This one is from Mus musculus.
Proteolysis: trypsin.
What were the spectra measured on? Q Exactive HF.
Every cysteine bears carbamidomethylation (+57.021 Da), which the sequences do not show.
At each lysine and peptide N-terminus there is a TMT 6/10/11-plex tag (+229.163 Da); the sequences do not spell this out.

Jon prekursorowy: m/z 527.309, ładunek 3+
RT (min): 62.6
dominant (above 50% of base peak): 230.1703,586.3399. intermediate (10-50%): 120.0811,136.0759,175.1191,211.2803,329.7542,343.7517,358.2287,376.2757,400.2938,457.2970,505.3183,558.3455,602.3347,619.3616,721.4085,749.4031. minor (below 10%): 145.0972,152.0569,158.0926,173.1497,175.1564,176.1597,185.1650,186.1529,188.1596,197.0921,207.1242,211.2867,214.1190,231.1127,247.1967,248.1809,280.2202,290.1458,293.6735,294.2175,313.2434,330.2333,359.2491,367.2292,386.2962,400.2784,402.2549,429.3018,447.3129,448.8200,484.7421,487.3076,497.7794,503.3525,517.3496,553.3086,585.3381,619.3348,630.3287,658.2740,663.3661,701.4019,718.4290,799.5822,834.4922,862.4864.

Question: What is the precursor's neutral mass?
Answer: Taking the proton mass 1.00728 off the m/z and then multiplying by 3 gives 1578.905 Da.

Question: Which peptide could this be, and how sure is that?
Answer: QVEYLVNEK
Reliability: 99%

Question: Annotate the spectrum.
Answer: 136.08 -> Imm-Y, 214.12 -> VN internal, 230.17 -> tag ion, 330.23 -> a1, 358.23 -> b1, 359.25 -> y1-NH3, 376.28 -> y1, 429.30 -> a2, 457.30 -> b2, 487.31 -> y2-H2O, 505.32 -> y2, 553.31 -> y7-H2O++, 558.35 -> a3, 586.34 -> b3, 602.33 -> y3-NH3, 619.36 -> y3, 701.40 -> y4-NH3, 718.43 -> y4, 721.41 -> a4, 749.40 -> b4, 834.49 -> a5, 862.49 -> b5

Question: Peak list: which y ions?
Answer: y1, y2, y3 and y4.

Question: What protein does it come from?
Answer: Aspartate aminotransferase, cytoplasmic (Got1, P05201), residues 370 to 378.

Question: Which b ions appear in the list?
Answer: b1, b2, b3, b4 and b5.

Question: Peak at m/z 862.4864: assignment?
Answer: The ion at m/z 862.4864 is b5, corresponding to the first 5 residues (QVEYL), charge 1+.